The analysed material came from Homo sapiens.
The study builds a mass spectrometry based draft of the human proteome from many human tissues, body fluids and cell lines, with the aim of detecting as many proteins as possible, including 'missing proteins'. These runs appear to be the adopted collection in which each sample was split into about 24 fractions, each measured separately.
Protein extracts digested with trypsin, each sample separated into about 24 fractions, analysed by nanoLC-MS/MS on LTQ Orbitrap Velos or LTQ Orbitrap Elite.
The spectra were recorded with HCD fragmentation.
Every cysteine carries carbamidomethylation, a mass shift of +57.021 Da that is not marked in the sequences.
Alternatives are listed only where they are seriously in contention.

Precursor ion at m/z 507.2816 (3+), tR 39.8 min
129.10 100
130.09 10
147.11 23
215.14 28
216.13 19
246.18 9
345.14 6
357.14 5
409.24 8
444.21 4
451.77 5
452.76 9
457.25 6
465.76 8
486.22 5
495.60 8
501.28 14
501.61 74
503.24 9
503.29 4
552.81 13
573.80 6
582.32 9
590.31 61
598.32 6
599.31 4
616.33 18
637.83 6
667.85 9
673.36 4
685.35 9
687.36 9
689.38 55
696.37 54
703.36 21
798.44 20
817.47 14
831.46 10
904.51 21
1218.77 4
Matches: {"KGTESISKVSEQVK": "99%"}
Mods: none; Theoretical neutral mass: 1518.8253 Da; Error: -1.6 ppm; Bond coverage: 11 of 13; Protein: Peptidyl-prolyl cis-trans isomerase FKBP3 (FKBP3, Q00688); Position in protein: 73-86; Taxon: Homo sapiens
Fragment assignments: 129.10 [y1-H2O]; 130.09 [y1-NH3]; 147.11 [y1]; 216.13 [SK internal]; 246.18 [y2]; 345.14 [SEQ internal]; 409.24 [y7^2+]; 452.76 [y8^2+]; 457.25 [b9-NH3^2+]; 465.76 [b9^2+]; 486.22 [b5-NH3]; 501.28 [p-H2O^3+]; 501.61 [p-NH3^3+]; 503.24 [b5]; 552.81 [y10^2+]; 573.80 [b11^2+]; 590.31 [y5]; 598.32 [b6-H2O]; 599.31 [b6-NH3]; 616.33 [b6]; 637.83 [b12^2+]; 667.85 [y12^2+]; 685.35 [b7-H2O]; 687.36 [b13^2+]; 689.38 [y6]; 696.37 [y13^2+]; 703.36 [b7]; 817.47 [y7]; 831.46 [b8]; 904.51 [y8]